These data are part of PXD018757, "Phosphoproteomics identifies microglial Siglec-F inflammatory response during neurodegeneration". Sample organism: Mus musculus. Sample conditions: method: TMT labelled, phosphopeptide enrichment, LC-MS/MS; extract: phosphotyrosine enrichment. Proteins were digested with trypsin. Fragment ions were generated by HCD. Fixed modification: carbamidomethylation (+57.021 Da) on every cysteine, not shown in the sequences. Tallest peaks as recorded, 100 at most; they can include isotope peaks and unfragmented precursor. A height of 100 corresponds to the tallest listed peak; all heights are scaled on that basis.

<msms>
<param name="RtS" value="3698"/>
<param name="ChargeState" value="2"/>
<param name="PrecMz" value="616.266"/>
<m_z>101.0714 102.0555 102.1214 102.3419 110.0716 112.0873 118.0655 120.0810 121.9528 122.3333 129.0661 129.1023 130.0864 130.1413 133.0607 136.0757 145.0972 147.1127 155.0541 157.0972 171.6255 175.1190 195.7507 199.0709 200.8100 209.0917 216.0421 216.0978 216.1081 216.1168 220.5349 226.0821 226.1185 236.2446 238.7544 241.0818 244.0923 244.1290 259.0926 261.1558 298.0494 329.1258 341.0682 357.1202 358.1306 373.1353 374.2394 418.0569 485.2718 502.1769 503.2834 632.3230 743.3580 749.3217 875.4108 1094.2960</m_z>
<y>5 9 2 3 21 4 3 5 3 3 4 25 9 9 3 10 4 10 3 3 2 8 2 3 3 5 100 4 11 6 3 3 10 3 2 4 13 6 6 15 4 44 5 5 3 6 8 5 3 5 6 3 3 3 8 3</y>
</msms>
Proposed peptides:
  Y(+79.97)IDQEELNK (0.99)
PTMs: phosphorylation on Y1; Molecular formula: C50H79N12O22P; Monoisotopic mass: 1230.5169 Da; Bonds covered: 6 of 8; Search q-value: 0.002
Marked peaks: 101.0714 imm. Q; 102.0555 imm. E; 129.1023 y1-18; 130.0864 y1-17; 136.0757 imm. Y; 147.1127 y1; 216.0421 a1; 216.0978 internal DQ-28; 241.0818 internal EE-18; 244.0923 internal DQ; 244.1290 y2-17; 259.0926 internal EE; 261.1558 y2; 329.1258 a2; 357.1202 b2; 373.1353 internal DQE; 374.2394 y3; 485.2718 y4-18; 502.1769 internal DQEE; 503.2834 y4; 632.3230 y5; 743.3580 y6-17; 875.4108 y7